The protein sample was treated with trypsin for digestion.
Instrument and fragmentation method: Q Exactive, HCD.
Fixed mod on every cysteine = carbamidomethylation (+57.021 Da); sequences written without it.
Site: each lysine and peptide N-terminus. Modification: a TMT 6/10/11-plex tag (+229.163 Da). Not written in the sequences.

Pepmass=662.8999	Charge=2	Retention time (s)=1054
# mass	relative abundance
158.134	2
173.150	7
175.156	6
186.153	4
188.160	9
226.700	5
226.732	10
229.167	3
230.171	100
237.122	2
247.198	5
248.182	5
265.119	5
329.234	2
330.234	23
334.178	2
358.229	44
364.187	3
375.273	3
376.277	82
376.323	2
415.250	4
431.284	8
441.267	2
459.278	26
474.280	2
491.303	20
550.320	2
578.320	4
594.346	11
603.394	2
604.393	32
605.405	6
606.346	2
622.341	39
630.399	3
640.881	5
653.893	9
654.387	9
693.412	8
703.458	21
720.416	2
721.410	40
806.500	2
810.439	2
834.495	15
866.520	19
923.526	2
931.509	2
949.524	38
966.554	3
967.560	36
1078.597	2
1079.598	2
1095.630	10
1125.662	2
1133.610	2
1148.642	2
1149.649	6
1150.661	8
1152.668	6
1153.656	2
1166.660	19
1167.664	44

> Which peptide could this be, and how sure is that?
QTYVLDK - fairly confident

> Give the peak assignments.
- cleaved tag, 230.171
- y1, 376.277
- b1, 358.229
- b4, 721.410
- b3, 622.341
- b6, 949.524
- y6, 967.560
- y3, 604.393
- b2, 459.278
- a1, 330.234
- y4, 703.458
- y2, 491.303
- y5, 866.520
- b5, 834.495
- a3, 594.346
- prec-NH3^2, 654.387
- prec-H2O^2, 653.893
- a2, 431.284
- a4, 693.412
- y3 iso1, 605.405
- internal TY, 265.119
- internal TYV, 364.187
- internal TY-CO, 237.122
- a5, 806.500
- b6-H2O, 931.509
- b2-H2O, 441.267
- y2-NH3, 474.280

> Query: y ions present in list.
y1, y2, y3, y4, y5 and y6.

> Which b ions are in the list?
b1, b2, b3, b4, b5 and b6.

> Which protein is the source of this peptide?
Peroxiredoxin Q, chloroplastic (PRXQ, Q9LU86), residues 182 to 188 (shared; other genes: 2).

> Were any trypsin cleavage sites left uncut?
Missed sites: 0.